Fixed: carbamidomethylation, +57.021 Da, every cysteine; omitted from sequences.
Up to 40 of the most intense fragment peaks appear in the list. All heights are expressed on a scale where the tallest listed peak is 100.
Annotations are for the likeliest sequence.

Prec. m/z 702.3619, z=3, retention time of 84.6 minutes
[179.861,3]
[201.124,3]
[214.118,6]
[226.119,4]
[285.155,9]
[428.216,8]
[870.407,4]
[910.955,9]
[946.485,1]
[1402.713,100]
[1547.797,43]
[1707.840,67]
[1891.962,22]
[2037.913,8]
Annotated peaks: 1547.797 y14, 1707.840 y15 +C, 910.955 y16++ +I, 1891.962 y17 +A, 946.485 y17++, 214.118 b2 +VN, 285.155 b3 +A, 201.124 int SI
Peptide call: VNAICPGYVRTPMAESIAR
Match confidence: tentative
Runners-up: -
Precursor neutral mass: 2104.064 Da

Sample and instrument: Source organism: Salmonella enterica subsp. enterica serovar Typhimurium str. 14028S. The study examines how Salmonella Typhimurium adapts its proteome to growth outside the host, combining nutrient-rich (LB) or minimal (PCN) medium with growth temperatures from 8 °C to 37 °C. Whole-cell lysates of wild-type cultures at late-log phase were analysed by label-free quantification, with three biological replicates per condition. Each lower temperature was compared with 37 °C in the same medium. Digestion was done with trypsin. MS/MS acquired on Q Exactive.